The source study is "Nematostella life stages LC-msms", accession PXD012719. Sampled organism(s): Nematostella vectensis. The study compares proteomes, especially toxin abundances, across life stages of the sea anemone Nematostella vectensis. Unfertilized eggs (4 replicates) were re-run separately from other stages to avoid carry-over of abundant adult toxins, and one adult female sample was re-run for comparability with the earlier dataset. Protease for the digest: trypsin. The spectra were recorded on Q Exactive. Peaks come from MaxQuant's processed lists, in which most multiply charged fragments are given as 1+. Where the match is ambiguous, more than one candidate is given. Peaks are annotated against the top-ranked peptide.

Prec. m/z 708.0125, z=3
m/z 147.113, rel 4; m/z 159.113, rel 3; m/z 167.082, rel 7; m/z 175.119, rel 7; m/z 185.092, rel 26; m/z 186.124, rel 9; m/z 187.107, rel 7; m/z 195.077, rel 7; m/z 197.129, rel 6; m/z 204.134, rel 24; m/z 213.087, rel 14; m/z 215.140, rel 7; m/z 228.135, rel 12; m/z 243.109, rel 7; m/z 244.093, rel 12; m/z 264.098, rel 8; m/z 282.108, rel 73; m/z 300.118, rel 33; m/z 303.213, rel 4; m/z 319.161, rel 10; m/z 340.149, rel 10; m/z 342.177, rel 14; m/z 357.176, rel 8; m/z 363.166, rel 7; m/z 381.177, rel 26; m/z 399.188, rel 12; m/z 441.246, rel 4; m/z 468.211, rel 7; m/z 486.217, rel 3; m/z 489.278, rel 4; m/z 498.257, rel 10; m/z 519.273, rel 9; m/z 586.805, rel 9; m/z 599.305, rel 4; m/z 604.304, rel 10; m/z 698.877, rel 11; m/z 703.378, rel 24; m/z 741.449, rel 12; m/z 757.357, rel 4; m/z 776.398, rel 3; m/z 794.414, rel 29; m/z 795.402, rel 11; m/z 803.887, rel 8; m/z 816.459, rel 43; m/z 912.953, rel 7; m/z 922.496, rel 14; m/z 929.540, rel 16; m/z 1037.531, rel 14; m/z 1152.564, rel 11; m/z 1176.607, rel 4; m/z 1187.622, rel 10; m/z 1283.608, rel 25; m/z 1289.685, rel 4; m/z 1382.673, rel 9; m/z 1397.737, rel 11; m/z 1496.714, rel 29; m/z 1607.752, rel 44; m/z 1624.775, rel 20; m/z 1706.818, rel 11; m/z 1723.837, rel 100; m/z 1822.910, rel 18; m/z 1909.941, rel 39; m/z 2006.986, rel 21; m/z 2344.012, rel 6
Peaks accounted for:
147.113	y1
204.134	y2
319.161	y3
794.414	y7
1037.531	y9
519.273	y9++
1152.564	y10
1283.608	y11
1382.673	y12
1496.714	y13
1624.775	y14
1723.837	y15
1822.910	y16
1909.941	y17
2006.986	y18
213.087	b2
300.118	b3
399.188	b4
498.257	b5
186.124	y2-H2O
187.107	y2-NH3
776.398	y7-H2O
1607.752	y14-NH3
803.887	y14-H2O++
1706.818	y15-NH3
195.077	b2-H2O
282.108	b3-H2O
381.177	b4-H2O
185.092	a2
228.135	internal-VQ
243.109	internal-QN
342.177	internal-VQN
357.176	internal-QLD
441.246	internal-VVQN
Sequences that fit:
1. DPSVVQNVMDDKPHQLDGK, probability 99%
Mods: none | Monoisotopic mass: 2121.0161 Da | Precursor mass error: -0.2 ppm | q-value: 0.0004